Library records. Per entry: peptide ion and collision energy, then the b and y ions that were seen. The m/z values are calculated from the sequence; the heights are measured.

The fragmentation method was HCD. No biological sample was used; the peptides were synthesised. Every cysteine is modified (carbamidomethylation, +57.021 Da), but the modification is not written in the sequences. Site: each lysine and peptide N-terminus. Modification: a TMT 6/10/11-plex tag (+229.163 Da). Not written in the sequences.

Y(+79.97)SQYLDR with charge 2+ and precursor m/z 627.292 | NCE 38
175.119 100 y1
290.146 11 y2
403.230 9 y3
473.200 13 b1
560.232 8 b2
566.293 8 y4
688.290 34 b3
694.352 2 y5
781.384 7 y6
851.354 25 b4
964.438 8 b5
1079.465 23 b6

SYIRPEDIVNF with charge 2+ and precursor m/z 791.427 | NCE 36
166.086 6 y1
280.129 6 y2
317.202 6 b1
480.266 11 b2
488.277 8 b6²⁺
545.790 100 b7²⁺
593.350 12 b3
602.332 17 b8²⁺
651.866 14 b9²⁺
708.888 20 b10²⁺
749.451 4 b4
833.404 2 y7
975.546 2 b6
989.505 2 y8
1090.573 25 b7
1102.589 3 y9
1203.657 8 b8
1265.652 3 y10
1302.725 4 b9
1416.768 1 b10

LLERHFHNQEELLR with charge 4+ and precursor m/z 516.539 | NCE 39
175.119 100 y1
288.203 45 y2
343.254 19 b1
371.245 41 b4²⁺
388.228 12 b7³⁺
401.287 61 y3
426.242 62 b8³⁺
439.774 56 b5²⁺
456.338 14 b2
468.928 19 b9³⁺
511.942 8 b10³⁺
513.308 83 b6²⁺
530.330 78 y4
554.956 3 b11³⁺
581.838 84 b7²⁺
585.381 20 b3
630.346 9 b13³⁺
638.859 47 b8²⁺
659.372 64 y5
702.889 6 b9²⁺
741.482 12 b4
767.410 5 b10²⁺
787.431 22 y6
878.541 5 b5
901.474 12 y7

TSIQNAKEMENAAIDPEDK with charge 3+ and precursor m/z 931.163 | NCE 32
331.218 7 b1
359.203 2 y4²⁺
376.276 41 y1
418.250 3 b2
491.303 9 y2
531.334 3 b3
601.369 4 b7²⁺
620.345 2 y3
659.393 3 b4
665.890 12 b8²⁺
717.398 100 y4
731.410 8 b9²⁺
795.932 16 b10²⁺
832.425 18 y5
844.473 3 b6
852.953 16 b11²⁺
888.472 27 b12²⁺
923.990 28 b13²⁺
945.509 7 y6
980.532 18 b14²⁺
1016.546 7 y7
1038.046 72 b15²⁺
1087.583 2 y8
1201.626 3 y9
1208.607 6 b18²⁺
1231.136 4 y18²⁺

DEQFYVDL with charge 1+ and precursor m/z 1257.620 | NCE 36
345.197 48 b1
474.240 60 b2
602.298 100 b3
749.367 65 b4
912.430 32 b5
1011.498 7 b6
1126.525 10 b7

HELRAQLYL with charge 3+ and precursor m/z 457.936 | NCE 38
132.102 18 y1
295.165 5 y2
367.229 7 b1
383.232 8 b4²⁺
418.751 12 b5²⁺
482.780 100 b6²⁺
496.272 9 b2
539.322 21 b7²⁺
607.345 12 y5
620.854 4 b8²⁺
964.553 4 b6
1077.637 2 b7

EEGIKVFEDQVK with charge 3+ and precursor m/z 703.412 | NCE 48
359.213 77 b1
376.276 94 y1
475.344 25 y2
488.255 60 b2
508.313 29 b5²⁺
545.277 100 b3
557.847 9 b6²⁺
603.403 25 y3
631.381 16 b7²⁺
658.361 51 b4
695.903 3 b8²⁺
718.430 9 y4
753.416 11 b9²⁺
847.472 6 y5
994.541 5 y6
1015.619 4 b5
1093.609 3 y7

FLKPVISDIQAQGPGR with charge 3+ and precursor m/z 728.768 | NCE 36
175.119 10 y1
232.140 1 y2
329.193 5 y3
377.239 24 b1
386.215 13 y4
424.294 64 b3²⁺
472.820 5 b4²⁺
490.323 18 b2
514.273 7 y5
522.354 53 b5²⁺
578.897 30 b6²⁺
585.310 15 y6
622.413 11 b7²⁺
679.926 100 b8²⁺
713.369 16 y7
736.468 21 b9²⁺
800.497 28 b10²⁺
826.453 56 y8
836.016 14 b11²⁺
847.581 9 b3
847.991 17 y14²⁺
900.045 8 b12²⁺
904.533 17 y15²⁺
928.556 6 b13²⁺
941.480 13 y9
1005.593 8 b15²⁺
1028.512 42 y10
1043.702 3 b5
1141.596 23 y11
1156.786 1 b6
1240.664 6 y12
1337.717 64 y13
1358.845 3 b8
1471.929 2 b9

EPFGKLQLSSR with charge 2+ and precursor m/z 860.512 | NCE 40
175.119 30 y1
262.151 6 y2
349.183 9 y3
359.213 100 b1
456.266 9 b2
462.267 8 y4
509.310 5 b5²⁺
559.348 4 y8²⁺
565.852 6 b6²⁺
590.326 11 y5
603.334 5 b3
629.882 13 b7²⁺
632.882 3 y9²⁺
681.409 41 y10²⁺
686.424 5 b8²⁺
703.410 9 y6
1017.613 4 b5
1117.689 7 y8
1361.810 38 y10